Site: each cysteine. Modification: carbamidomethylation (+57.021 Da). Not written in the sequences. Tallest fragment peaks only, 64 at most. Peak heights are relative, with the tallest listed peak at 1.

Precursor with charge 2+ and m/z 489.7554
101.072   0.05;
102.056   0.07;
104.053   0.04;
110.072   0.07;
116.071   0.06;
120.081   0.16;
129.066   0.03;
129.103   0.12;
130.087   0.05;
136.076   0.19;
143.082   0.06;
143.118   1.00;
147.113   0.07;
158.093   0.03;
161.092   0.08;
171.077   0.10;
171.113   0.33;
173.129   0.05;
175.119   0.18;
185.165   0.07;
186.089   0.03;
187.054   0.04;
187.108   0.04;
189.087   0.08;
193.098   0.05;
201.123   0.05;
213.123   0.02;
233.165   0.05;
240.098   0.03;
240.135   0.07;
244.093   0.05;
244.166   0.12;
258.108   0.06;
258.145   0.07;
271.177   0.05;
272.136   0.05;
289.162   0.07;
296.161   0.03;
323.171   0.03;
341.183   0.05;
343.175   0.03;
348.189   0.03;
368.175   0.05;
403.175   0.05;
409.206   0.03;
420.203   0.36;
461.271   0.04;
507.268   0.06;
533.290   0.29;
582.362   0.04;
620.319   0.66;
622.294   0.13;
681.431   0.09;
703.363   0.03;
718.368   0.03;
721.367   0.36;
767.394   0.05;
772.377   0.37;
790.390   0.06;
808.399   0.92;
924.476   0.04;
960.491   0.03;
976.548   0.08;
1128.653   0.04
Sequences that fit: {"GLSTSIMNR": "99%"}
Mods: none
Precursor mass error: -0.2 ppm
Cleavages seen: 7 of 8
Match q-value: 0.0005
Protein's organism: Trypanosoma brucei
Residues the ladder does not order: G1-L2
Peaks accounted for: a2 (143.118); y7 (808.399); y5 (620.319); y3 (420.203); y6 (721.367); b2 (171.113); y4 (533.290); y1 (175.119); internal ST-H2O (171.077); internal ST (189.087); internal ST-CO (161.092); b3 (258.145); y2 (289.162); b3-H2O (240.135); y7-H2O (790.390); y2-NH3 (272.136); y3-NH3 (403.175); internal LS (201.123); internal LS-CO (173.129); b4-H2O (341.183); imm(M) (104.053); y6-H2O (703.363); y1-NH3 (158.093)

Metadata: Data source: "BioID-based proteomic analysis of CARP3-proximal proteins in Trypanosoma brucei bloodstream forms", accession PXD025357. The specimen is from Trypanosoma brucei. Sample details: material: cells; time: bloodstream form. Proteins were subjected to digestion with trypsin. Instrument = Q Exactive. Note that fragments of known charge are reported as if singly charged.